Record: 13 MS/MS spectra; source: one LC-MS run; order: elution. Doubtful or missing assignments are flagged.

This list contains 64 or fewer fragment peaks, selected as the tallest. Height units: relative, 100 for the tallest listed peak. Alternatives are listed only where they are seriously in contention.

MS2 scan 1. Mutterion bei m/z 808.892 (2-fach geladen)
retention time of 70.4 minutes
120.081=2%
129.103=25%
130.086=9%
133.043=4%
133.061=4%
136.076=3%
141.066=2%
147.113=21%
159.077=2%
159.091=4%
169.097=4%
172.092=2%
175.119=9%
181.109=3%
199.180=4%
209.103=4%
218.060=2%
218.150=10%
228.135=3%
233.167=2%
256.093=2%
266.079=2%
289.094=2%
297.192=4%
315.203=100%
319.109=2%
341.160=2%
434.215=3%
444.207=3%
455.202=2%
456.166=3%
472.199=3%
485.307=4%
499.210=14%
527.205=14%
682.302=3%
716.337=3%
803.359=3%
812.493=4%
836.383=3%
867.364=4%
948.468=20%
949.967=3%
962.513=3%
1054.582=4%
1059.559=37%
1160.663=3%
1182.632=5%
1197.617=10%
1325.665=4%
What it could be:
1. ASDC[Carbamidomethyl]GANQDVLGIPAK as its M+1 isotope (0.99)
Fragment matches:
m/z 129.103: y1-H2O+
m/z 130.086: y1-NH3+
m/z 133.043: C(cam) immonium
m/z 141.066: b2-H2O+
m/z 147.113: y1+
m/z 159.077: b2+
m/z 169.097: internal PA
m/z 218.060: internal C[Carbamidomethyl]G
m/z 218.150: y2+
m/z 256.093: b3-H2O+
m/z 289.094: internal C[Carbamidomethyl]GA
m/z 297.192: y3-H2O+
m/z 315.203: y3+
m/z 485.307: y5+
m/z 812.493: y8+
m/z 1054.582: y10+
m/z 1182.632: y12+
m/z 1325.665: y13-NH3+

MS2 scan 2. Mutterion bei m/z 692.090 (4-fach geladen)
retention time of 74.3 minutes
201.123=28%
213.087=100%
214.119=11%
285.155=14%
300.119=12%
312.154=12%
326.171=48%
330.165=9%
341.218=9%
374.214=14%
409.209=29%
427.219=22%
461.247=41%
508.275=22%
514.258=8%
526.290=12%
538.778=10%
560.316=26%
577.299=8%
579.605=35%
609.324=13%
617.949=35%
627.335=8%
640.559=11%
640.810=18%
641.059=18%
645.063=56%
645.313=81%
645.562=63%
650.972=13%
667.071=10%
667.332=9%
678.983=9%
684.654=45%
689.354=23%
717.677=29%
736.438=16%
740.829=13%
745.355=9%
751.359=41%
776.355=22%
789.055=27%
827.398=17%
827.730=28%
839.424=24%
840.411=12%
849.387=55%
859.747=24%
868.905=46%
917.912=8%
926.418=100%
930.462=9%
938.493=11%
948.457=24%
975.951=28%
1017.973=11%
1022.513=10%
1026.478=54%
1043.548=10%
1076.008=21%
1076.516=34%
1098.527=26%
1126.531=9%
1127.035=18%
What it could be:
1. VSPDLTVTVN[Deamidated]GKAC[Carbamidomethyl]EDKVC[Carbamidomethyl]EVSGAAR as its M+2 isotope (0.90)
Fragment matches:
m/z 201.123: internal TV
m/z 213.087: internal PD
m/z 300.119: internal SPD
m/z 312.154: internal DLT-H2O
m/z 326.171: internal PDL
m/z 330.165: internal DLT
m/z 374.214: y4+
m/z 427.219: internal PDLT
m/z 461.247: y5+
m/z 526.290: internal PDLTV
m/z 538.778: y10++
m/z 560.316: y6+
m/z 579.605: y16+++
m/z 617.949: y17+++
m/z 627.335: internal PDLTVT
m/z 645.063: y24++++
m/z 645.313: y24++++ isotope
m/z 645.562: y24++++ 2nd isotope
m/z 650.972: y18+++
m/z 684.654: y19+++
m/z 689.354: y7+
m/z 717.677: y20+++
m/z 740.829: y13++
m/z 751.359: y21+++
m/z 776.355: y14++
m/z 789.055: y22+++
m/z 827.398: y23+++
m/z 827.730: y23+++ isotope
m/z 849.387: y8+
m/z 859.747: y24+++
m/z 868.905: y16++
m/z 917.912: y17-NH3++
m/z 926.418: y17++
m/z 948.457: y9+
m/z 975.951: y18++
m/z 1017.973: y19-NH3++
m/z 1026.478: y19++
m/z 1076.008: y20++
m/z 1076.516: y20++ isotope
m/z 1126.531: y21++
m/z 1127.035: y21++ isotope

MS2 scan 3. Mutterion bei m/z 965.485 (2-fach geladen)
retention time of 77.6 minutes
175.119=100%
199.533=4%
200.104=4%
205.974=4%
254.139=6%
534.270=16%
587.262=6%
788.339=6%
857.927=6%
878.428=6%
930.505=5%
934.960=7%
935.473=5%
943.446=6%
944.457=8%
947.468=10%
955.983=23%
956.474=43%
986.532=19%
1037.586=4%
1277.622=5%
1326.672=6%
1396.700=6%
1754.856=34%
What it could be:
1. GAAYSHAERPLLEMIDR as its M+1 isotope (0.90)
Fragment matches:
m/z 175.119: y1+
m/z 200.104: b3+
m/z 534.270: y4+
m/z 587.262: b6+
m/z 943.446: b9+
m/z 944.457: b9+ isotope
m/z 955.983: prec-H2O++
m/z 956.474: prec-NH3++
m/z 986.532: y8+
m/z 1754.856: b16+

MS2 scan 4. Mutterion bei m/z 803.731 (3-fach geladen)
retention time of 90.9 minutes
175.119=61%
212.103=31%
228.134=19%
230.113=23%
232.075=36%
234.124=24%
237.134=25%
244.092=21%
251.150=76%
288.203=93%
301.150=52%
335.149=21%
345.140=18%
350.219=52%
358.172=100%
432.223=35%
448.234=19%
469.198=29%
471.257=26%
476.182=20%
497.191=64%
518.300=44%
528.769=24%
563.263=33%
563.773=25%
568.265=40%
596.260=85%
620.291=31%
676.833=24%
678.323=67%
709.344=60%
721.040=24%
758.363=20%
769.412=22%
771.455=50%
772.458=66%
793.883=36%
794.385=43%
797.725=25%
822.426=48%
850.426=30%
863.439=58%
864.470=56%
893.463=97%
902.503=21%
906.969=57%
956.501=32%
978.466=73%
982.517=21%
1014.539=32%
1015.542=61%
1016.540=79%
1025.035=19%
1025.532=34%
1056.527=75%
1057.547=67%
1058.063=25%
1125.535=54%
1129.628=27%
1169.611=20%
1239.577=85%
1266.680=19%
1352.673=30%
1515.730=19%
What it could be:
1. AC[Carbamidomethyl]QHVILAYLNFDK[Carboxymethyl]C[Carbamidomethyl]TELR (0.70)
Fragment matches:
m/z 175.119: y1+
m/z 232.075: b2+
m/z 288.203: y2+
m/z 350.219: internal HVI
m/z 469.198: a4+
m/z 497.191: b4+
m/z 528.769: b9++
m/z 568.265: a5+
m/z 596.260: b5+
m/z 678.323: y5+
m/z 709.344: b6+
m/z 794.385: y12++
m/z 797.725: prec-H2O+++
m/z 822.426: b7+
m/z 893.463: b8+
m/z 1025.532: y16++
m/z 1056.527: b9+
m/z 1169.611: b10+

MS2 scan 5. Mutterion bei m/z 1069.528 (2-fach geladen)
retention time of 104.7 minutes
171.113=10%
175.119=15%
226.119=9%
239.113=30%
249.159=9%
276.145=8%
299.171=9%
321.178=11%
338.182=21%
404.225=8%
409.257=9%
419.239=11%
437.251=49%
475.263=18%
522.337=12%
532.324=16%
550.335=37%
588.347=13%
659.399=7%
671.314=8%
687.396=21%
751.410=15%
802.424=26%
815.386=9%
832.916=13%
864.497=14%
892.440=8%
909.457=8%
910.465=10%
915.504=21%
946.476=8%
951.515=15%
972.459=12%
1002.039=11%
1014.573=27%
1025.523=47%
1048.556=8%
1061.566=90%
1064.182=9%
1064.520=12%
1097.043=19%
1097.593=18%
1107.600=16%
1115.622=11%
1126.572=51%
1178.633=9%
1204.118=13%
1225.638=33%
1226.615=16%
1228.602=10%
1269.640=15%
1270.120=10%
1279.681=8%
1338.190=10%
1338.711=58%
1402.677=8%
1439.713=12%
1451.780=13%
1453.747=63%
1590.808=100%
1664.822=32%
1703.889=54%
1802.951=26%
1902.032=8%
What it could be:
1. GLQSSPQC[Carbamidomethyl]TAGWLYLAQTR as its M+1 isotope (0.90)
Fragment matches:
m/z 171.113: b2+
m/z 175.119: y1+
m/z 299.171: b3+
m/z 404.225: y3+
m/z 475.263: y4+
m/z 588.347: y5+
m/z 751.410: y6+
m/z 832.916: y14++
m/z 864.497: y7+
m/z 1107.600: y9+
m/z 1178.633: y10+
m/z 1279.681: y11+
m/z 1439.713: y12+
m/z 1664.822: y14+

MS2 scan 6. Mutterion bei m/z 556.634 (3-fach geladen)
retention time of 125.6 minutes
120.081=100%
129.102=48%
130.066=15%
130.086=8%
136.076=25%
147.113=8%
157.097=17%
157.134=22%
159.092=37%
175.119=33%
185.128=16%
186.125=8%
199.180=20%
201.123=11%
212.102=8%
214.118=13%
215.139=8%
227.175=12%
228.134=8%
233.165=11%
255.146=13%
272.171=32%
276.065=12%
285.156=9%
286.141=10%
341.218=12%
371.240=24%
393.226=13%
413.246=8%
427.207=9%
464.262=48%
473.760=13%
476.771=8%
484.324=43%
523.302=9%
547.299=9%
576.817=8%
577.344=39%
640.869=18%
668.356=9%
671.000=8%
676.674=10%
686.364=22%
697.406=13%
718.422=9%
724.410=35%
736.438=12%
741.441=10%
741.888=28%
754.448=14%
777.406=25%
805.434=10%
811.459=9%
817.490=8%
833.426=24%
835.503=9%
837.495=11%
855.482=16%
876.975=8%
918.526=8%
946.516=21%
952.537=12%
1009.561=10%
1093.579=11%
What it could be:
1. LAFFREWLESLGAK as its M+1 isotope (0.55)
Fragment matches:
m/z 120.081: F immonium
m/z 129.102: y1-H2O+
m/z 130.086: y1-NH3+
m/z 147.113: y1+
m/z 157.134: a2+
m/z 159.092: W immonium
m/z 185.128: b2+
m/z 201.123: y2-NH3+
m/z 668.356: y11++
m/z 741.888: y12++
m/z 777.406: y13++

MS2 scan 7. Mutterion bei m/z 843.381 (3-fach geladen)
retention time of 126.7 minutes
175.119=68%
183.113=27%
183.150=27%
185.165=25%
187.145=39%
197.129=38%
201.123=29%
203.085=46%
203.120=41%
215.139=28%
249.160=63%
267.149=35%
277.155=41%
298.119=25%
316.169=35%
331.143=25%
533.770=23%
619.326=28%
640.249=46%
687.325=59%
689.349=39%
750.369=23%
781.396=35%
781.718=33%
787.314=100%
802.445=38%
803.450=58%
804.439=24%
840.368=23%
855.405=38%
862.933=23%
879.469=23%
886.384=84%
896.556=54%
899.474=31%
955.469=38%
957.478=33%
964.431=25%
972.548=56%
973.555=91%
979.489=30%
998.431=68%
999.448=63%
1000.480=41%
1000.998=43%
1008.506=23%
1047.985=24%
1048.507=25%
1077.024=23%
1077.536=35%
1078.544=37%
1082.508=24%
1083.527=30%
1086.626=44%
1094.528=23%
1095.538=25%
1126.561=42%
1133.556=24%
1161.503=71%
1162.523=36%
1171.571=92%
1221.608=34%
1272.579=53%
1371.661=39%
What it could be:
1. FFDTLEGIEWQYGTNQEYMR as its M+1 isotope (0.60)
Fragment matches:
m/z 175.119: y1+
m/z 267.149: a2+
m/z 840.368: y6+
m/z 998.431: y8+
m/z 1161.503: y9+

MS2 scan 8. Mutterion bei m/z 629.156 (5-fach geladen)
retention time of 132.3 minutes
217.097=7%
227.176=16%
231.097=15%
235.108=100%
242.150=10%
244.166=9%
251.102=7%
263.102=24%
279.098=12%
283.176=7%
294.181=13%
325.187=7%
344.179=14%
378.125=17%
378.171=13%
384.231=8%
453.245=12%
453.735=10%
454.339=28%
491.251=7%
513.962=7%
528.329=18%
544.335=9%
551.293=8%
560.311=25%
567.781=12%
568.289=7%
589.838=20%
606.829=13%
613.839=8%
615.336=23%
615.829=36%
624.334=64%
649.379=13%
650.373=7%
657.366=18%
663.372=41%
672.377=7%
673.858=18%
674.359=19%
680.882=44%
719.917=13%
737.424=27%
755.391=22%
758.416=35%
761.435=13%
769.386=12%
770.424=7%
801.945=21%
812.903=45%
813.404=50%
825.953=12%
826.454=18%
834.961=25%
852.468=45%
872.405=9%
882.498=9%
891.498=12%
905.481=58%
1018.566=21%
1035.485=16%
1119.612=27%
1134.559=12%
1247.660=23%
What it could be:
1. LLKVPK[Carbamidomethyl]QGPC[Carbamidomethyl]FLTELIQTIFTEQRPK (0.65)
Fragment matches:
m/z 227.176: b2+
m/z 231.097: internal TE
m/z 242.150: internal IQ
m/z 244.166: y2+
m/z 283.176: internal PK[Carbamidomethyl]
m/z 344.179: internal LTE
m/z 453.245: y7++
m/z 454.339: b4+
m/z 491.251: internal FLTE
m/z 513.962: b13+++
m/z 528.329: y4+
m/z 560.311: y9++
m/z 589.838: b10++
m/z 615.336: y10-H2O++
m/z 615.829: y10-NH3++
m/z 624.334: y10++
m/z 657.366: y5+
m/z 663.372: b11++
m/z 680.882: y11++
m/z 719.917: b12++
m/z 737.424: y12++
m/z 758.416: y6+
m/z 761.435: b13-H2O++
m/z 801.945: y13++
m/z 825.953: b14-H2O++
m/z 826.454: b14-NH3++
m/z 834.961: b14++
m/z 852.468: y14++
m/z 882.498: b15-H2O++
m/z 891.498: b15++
m/z 905.481: y7+
m/z 1018.566: y8+
m/z 1119.612: y9+

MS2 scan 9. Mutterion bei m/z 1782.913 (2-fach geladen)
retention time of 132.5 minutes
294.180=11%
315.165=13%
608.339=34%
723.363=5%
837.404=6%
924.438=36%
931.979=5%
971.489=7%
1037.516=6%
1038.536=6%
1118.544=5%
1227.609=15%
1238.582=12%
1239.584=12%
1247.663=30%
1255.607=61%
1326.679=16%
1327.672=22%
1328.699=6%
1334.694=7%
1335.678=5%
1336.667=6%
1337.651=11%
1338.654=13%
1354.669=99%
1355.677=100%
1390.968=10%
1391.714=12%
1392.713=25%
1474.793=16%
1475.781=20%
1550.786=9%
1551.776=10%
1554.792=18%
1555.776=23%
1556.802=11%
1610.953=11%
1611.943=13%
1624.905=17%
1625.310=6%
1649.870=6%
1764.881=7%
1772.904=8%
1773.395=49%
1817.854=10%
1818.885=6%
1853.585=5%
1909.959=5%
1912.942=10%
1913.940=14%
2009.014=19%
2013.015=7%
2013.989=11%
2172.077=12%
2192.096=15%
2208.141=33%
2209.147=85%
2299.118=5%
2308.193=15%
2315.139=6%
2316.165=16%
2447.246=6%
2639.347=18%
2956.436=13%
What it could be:
1. SLNVLSNNEFHVPVVMQ[Deamidated]VYGSPLISNDNTVFK as its M+2 isotope (0.90)
Fragment matches:
m/z 294.180: y2+
m/z 315.165: b3+
m/z 608.339: y5+
m/z 723.363: y6+
m/z 837.404: y7+
m/z 924.438: y8+
m/z 971.489: b9+
m/z 1037.516: y9+
m/z 1118.544: b10+
m/z 1227.609: a11+
m/z 1238.582: b11-NH3+
m/z 1239.584: b11-NH3+ isotope
m/z 1247.663: y11+
m/z 1255.607: b11+
m/z 1326.679: a12+
m/z 1327.672: a12+ isotope
m/z 1334.694: y12+
m/z 1336.667: b12-H2O+
m/z 1337.651: b12-NH3+
m/z 1338.654: b12-NH3+ isotope
m/z 1354.669: b12+
m/z 1355.677: b12+ isotope
m/z 1391.714: y13+
m/z 1392.713: y13+ isotope
m/z 1550.786: b14+
m/z 1551.776: b14+ isotope
m/z 1554.792: y14+
m/z 1649.870: b15+
m/z 1764.881: y16-H2O+
m/z 1772.904: prec-H2O++
m/z 1773.395: prec-NH3++
m/z 1909.959: b17+
m/z 1913.940: y17+
m/z 2009.014: b18+
m/z 2013.015: y18+
m/z 2172.077: b19+
m/z 2192.096: y20-NH3+
m/z 2209.147: y20+
m/z 2299.118: b21-NH3+
m/z 2308.193: y21+
m/z 2316.165: b21+
m/z 2639.347: b24+

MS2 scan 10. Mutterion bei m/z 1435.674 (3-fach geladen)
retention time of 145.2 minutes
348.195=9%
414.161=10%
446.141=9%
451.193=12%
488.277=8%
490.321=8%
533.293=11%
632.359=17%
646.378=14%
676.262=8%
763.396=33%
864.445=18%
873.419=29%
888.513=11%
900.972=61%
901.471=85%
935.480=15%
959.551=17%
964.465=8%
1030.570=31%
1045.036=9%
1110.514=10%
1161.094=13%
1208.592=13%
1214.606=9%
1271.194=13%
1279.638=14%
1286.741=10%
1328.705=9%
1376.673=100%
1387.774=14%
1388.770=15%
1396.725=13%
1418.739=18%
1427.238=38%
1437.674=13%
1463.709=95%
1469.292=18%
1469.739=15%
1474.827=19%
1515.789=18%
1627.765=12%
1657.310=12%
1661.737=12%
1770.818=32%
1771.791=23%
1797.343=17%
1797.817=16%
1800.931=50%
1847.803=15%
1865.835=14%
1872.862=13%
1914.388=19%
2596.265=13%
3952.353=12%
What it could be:
1. AYLESFSQDEIFSDDLQGQ[Deamidated]DDVPNDSPFLAALEEIKEK as its M+1 isotope (0.40)
2. AYLESFSQDEIFSDDLQ[Deamidated]GQDDVPNDSPFLAALEEIKEK as its M+1 isotope (0.40)
3. AYLESFSQ[Deamidated]DEIFSDDLQGQDDVPNDSPFLAALEEIKEK as its M+1 isotope (0.05)
Fragment matches for the first candidate:
m/z 348.195: b3+
m/z 414.161: internal PNDS
m/z 646.378: y5+
m/z 888.513: y7+
m/z 900.972: y16++
m/z 901.471: y16++ isotope
m/z 959.551: y8+
m/z 1030.570: y9+
m/z 1387.774: y12+
m/z 1388.770: y12+ isotope
m/z 1437.674: y26++
m/z 1474.827: y13+
m/z 1797.343: y32++
m/z 1800.931: y16+
m/z 1914.388: y34++
Apparently also in the isolation window: ASLLMNNESGQTNFEDIGAQVLTTGSYSPASDAATMVDAISK/3 at m/z 1435.68, with y5+ 533.293, y6+ 632.359, y8+ 864.445, b8+ 873.419, y14+ 1376.673, y15+ 1463.709, y18+ 1770.818

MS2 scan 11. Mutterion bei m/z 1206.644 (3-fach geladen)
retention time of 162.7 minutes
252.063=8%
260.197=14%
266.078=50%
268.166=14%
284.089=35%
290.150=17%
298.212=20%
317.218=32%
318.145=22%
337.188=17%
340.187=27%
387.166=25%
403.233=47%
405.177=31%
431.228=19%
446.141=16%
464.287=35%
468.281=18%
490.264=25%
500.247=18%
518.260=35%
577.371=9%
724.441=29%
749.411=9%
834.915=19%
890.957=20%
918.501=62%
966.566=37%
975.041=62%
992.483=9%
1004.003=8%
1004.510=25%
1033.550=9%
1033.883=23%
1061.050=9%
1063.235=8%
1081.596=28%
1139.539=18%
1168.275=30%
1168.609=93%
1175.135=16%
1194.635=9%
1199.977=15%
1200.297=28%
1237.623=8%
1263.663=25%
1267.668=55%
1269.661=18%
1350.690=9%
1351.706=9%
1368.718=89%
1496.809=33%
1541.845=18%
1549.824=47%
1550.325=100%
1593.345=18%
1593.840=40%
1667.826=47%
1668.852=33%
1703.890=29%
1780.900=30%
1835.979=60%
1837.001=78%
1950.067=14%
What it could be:
1. LPGYSPETFFKLTADLPELKTWDLEFLFGIK as its M+2 isotope (0.99)
Fragment matches:
m/z 260.197: y2+
m/z 268.166: b3+
m/z 317.218: y3+
m/z 318.145: internal PGY
m/z 340.187: internal LPE
m/z 403.233: a4+
m/z 405.177: internal PGYS
m/z 431.228: b4+
m/z 464.287: y4+
m/z 468.281: internal PELK
m/z 490.264: a5+
m/z 500.247: b5-H2O+
m/z 518.260: b5+
m/z 577.371: y5+
m/z 724.441: y6+
m/z 890.957: b16++
m/z 918.501: y15++
m/z 966.566: y8+
m/z 975.041: y16++
m/z 992.483: b9+
m/z 1004.003: b18++
m/z 1004.510: b18++ isotope
m/z 1081.596: y9+
m/z 1139.539: b10+
m/z 1168.275: y30+++
m/z 1168.609: y30+++ isotope
m/z 1175.135: b21++
m/z 1199.977: prec-H2O+++
m/z 1200.297: prec-NH3+++
m/z 1267.668: y10+
m/z 1350.690: y11-H2O+
m/z 1351.706: y11-NH3+
m/z 1368.718: y11+
m/z 1496.809: y12+
m/z 1549.824: y26++
m/z 1550.325: y26++ isotope
m/z 1593.345: y27++
m/z 1593.840: y27++ isotope
m/z 1667.826: b15+
m/z 1780.900: b16+
m/z 1835.979: y15+

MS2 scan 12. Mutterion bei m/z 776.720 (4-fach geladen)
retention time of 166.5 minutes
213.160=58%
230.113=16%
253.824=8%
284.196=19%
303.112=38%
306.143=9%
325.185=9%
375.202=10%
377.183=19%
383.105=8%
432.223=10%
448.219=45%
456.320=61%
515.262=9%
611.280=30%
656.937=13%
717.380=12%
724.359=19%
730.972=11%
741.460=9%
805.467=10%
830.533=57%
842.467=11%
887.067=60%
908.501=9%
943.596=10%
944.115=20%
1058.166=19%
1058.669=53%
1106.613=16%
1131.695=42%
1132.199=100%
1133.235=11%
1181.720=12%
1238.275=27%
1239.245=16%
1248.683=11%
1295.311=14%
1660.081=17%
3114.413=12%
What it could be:
1. IVAAC[Carbamidomethyl]INVFTQIISLFGGKIFLLKPIVK as its M+1 isotope (0.90)
Fragment matches:
m/z 213.160: b2+
m/z 230.113: internal TQ
m/z 284.196: b3+
m/z 303.112: internal AAC[Carbamidomethyl]
m/z 375.202: internal LFGG
m/z 377.183: internal FTQ
m/z 456.320: y4+
m/z 515.262: b5+
m/z 656.937: y12++
m/z 830.533: y15++
m/z 887.067: y16++
m/z 1058.166: y19++
m/z 1058.669: y19++ isotope
m/z 1131.695: y20++
m/z 1132.199: y20++ isotope
m/z 1238.275: y22++
m/z 1660.081: y15+

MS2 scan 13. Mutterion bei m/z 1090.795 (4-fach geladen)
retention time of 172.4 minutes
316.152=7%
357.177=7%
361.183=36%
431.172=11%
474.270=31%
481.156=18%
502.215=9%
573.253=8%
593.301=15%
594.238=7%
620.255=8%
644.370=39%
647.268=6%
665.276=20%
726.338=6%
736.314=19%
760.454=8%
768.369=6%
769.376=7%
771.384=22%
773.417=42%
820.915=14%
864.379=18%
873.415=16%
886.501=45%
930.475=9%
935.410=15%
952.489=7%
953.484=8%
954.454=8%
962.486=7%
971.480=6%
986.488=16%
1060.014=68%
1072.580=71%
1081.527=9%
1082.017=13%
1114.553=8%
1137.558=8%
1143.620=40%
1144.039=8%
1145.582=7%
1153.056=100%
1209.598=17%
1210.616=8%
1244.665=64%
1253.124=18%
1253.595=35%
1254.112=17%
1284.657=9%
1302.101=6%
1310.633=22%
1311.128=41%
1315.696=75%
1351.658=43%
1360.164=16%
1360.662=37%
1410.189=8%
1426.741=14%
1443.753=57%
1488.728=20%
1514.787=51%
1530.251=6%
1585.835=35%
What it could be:
1. KNPGEAEFLQAVQEVVDSIWPYLQEHPEYFNANILDR as its M+1 isotope (0.90)
Fragment matches:
m/z 316.152: internal DSI
m/z 357.177: internal VQE
m/z 593.301: b11++
m/z 726.338: b7+
m/z 768.369: internal PYLQEH
m/z 769.376: internal PYLQEH isotope
m/z 771.384: b14++
m/z 820.915: b15++
m/z 873.415: b8+
m/z 962.486: b18-H2O++
m/z 971.480: b18++
m/z 986.488: b9+
m/z 1060.014: y17++
m/z 1114.553: b10+
m/z 1144.039: y18-H2O++
m/z 1153.056: y18++
m/z 1209.598: y19++
m/z 1253.124: y20++
m/z 1284.657: b12+
m/z 1302.101: y21-NH3++
m/z 1310.633: y21++
m/z 1311.128: y21++ isotope
m/z 1351.658: y11+
m/z 1360.164: y22++
m/z 1360.662: y22++ isotope
m/z 1488.728: y12+

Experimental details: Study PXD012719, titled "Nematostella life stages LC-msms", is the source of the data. organism=Nematostella vectensis. Enzymatic digestion was performed using trypsin. Fragmentation by HCD; spectra measured on Q Exactive.